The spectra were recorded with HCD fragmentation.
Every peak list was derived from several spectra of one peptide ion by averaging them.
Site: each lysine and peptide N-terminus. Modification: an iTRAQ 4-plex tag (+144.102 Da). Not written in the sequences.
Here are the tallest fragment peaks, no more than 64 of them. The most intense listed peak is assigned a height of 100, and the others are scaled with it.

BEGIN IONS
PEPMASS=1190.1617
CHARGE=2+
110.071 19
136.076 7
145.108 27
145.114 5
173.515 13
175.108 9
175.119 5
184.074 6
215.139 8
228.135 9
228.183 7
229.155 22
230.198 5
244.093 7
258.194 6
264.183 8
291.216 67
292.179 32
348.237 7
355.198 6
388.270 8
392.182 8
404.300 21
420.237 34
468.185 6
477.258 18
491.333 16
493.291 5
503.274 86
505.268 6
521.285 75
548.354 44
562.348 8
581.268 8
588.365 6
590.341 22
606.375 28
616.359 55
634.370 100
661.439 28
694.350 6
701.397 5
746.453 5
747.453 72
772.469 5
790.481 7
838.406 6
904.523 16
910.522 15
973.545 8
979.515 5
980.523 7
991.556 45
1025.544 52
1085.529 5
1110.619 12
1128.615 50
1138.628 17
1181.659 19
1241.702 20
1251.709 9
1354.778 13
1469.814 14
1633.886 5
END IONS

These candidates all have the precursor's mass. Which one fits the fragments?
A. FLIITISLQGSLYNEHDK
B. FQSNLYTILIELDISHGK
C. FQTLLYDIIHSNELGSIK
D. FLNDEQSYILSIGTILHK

C

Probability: 99%
Marked peaks:
mz,ion
110.071,immonium H
136.076,immonium Y
145.108,cleaved tag
215.139,int. TL
244.093,int. NE
264.183,a1
291.216,y1
292.179,b1
392.182,int. LYD
404.300,y2
420.237,b2
468.185,int. HSNE
491.333,y3
493.291,a3
503.274,b3-H2O
505.268,int. LLYD
521.285,b3
548.354,y4
606.375,a4
616.359,b4-H2O
634.370,b4
661.439,y5
747.453,b5
772.469,y6-H2O
790.481,y6
904.523,y7
910.522,b6
973.545,y8-H2O
979.515,b16-H2O++
991.556,y8
1025.544,b7
1128.615,y9
1138.628,b8
1181.659,p-NH3++
1241.702,y10
1251.709,b9
1354.778,y11
1469.814,y12